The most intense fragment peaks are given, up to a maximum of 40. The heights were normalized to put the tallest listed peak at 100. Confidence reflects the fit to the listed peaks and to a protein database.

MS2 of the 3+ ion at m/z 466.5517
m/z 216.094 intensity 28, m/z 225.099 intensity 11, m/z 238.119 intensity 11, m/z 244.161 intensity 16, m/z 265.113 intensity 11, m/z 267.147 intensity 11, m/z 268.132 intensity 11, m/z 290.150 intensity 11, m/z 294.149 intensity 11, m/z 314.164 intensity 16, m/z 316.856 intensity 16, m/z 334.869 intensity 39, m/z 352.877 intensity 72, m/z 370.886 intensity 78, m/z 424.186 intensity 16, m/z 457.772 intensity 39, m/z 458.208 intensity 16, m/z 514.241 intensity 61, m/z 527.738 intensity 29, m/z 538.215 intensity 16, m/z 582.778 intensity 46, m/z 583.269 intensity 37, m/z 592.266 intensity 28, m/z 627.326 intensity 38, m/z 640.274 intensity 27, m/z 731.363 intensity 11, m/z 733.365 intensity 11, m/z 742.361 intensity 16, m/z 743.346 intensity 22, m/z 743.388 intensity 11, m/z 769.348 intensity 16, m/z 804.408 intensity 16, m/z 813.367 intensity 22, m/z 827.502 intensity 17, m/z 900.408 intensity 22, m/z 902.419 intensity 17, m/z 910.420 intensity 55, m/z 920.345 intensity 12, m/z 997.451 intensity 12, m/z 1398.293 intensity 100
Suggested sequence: SQQGPSADISHDR 0.99
Formula: C55H88N20O23 | Matched intensity: 27% | Cleavages seen: 7 of 12
What each peak is:
y2: 290.150
y4: 514.241
y5: 627.326
y5 2+: 314.164
y6: 742.361
y8: 900.408
y9: 997.451
b2: 216.094
y11-H2O 2+: 582.778
y11-NH3 2+: 583.269

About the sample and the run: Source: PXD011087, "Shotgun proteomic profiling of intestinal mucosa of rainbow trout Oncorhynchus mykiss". The sample analysed here came from Oncorhynchus mykiss. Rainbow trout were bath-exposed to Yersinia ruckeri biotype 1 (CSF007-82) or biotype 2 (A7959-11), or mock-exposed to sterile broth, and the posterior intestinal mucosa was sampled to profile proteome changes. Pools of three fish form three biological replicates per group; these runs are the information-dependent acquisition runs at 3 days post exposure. Sample details: material: posterior intestinal mucosa; treatment: Yersinia ruckeri biotype 1 (CSF007-82) bath exposure; time: 3 days post exposure; extract: FASP tryptic digest. Digested with trypsin. The measurements were made on TripleTOF 5600.